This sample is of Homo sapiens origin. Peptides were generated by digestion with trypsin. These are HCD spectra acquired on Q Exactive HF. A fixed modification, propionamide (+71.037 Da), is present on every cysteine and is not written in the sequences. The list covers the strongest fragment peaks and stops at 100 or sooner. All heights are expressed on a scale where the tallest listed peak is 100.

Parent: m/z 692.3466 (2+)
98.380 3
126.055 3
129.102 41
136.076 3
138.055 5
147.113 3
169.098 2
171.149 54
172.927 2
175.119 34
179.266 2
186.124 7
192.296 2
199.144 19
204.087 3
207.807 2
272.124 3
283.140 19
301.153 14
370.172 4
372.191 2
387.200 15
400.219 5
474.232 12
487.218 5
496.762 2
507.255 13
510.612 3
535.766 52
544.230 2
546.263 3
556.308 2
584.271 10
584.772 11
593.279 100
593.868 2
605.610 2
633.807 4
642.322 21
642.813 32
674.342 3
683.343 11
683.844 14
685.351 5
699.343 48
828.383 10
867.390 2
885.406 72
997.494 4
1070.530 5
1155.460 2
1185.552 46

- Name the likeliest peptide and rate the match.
  VVN[Deamidated]GKGEGPASPDR
P(correct): 0.99

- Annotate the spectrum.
  175.119 = y1, 387.200 = y3, 474.232 = y4, 642.322 = y6, 699.343 = y7, 828.383 = y8, 885.406 = y9, 507.255 = y10²⁺, 1070.530 = y11, 535.766 = y11²⁺, 1185.552 = y12, 593.279 = y12²⁺, 642.813 = y13²⁺, 199.144 = b2, 556.308 = b6, 685.351 = b7, 997.494 = b11, 370.172 = y3-NH3, 867.390 = y9-H2O, 584.271 = y12-H2O²⁺, 584.772 = y12-NH3²⁺, 633.807 = y13-H2O²⁺, 171.149 = a2, 683.343 = precursor-H2O²⁺, 169.098 = internal PA, 186.124 = internal GK, 272.124 = internal VN[Deamidated]G, 301.153 = internal N[Deamidated]GK, 372.191 = internal GKGE, 400.219 = internal VN[Deamidated]GK, 683.844 = precursor-H2O²⁺ M+1